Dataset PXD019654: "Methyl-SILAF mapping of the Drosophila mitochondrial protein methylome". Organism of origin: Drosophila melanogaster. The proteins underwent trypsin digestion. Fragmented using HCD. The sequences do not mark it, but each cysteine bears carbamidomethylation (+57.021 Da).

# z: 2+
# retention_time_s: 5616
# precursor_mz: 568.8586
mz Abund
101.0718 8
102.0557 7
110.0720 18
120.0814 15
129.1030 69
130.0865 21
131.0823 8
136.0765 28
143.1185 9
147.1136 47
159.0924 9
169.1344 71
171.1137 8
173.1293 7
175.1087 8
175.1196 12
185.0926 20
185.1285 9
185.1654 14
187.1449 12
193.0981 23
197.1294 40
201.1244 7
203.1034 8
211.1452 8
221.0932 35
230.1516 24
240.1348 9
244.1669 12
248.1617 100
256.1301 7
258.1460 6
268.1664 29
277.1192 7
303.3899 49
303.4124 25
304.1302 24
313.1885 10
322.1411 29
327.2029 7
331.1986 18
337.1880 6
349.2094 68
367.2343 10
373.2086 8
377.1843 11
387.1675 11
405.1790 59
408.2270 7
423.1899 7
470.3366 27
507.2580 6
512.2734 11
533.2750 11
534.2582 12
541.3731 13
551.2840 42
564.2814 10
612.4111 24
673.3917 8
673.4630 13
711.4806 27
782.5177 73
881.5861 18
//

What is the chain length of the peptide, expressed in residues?
It contains 12 residues.

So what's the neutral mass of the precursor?
From (m/z − 1.00728) × 2 we get 1135.703 Da.

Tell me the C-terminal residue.
K, that is, lysine.

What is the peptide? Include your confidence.
#1 SAPVAVAAPLIK - very high, 99%

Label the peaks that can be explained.
129.1030 y1-18; 130.0865 y1-17; 131.0823 a2; 147.1136 y1; 240.1348 int. AAP; 256.1301 b3; 268.1664 int. APV; 313.1885 int. AVAA; 337.1880 b4-18; 367.2343 int. PVAV; 408.2270 b5-18; 470.3366 y4; 541.3731 y5; 612.4111 y6; 711.4806 y7; 782.5177 y8; 881.5861 y9